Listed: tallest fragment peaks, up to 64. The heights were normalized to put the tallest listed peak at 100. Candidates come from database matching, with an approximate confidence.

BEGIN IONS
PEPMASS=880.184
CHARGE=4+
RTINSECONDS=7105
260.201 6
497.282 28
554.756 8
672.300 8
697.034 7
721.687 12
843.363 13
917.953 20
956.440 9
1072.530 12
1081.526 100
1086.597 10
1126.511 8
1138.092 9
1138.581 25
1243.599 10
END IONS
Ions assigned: y17^2 917.953, y20^2 1081.526, b5 672.300, b7 843.363, b8 956.440, b11 1243.599, y20-H2O^2 1072.530, b10-H2O 1126.511
Hits:
  EHEYLGNLSTVLPTEGTLQENVSEASKEVSEK - 60%
Observed mass: 3516.707 Da

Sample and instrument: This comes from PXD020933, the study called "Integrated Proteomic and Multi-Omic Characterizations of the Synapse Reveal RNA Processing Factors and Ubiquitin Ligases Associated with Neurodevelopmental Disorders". The study covers Homo sapiens and Mus musculus. Conditions of this sample: material: fetal cortex; time: third trimester; extract: postsynaptic density fraction. Proteins were proteolysed with trypsin. Tandem mass spectra were obtained on Q Exactive by means of HCD fragmentation.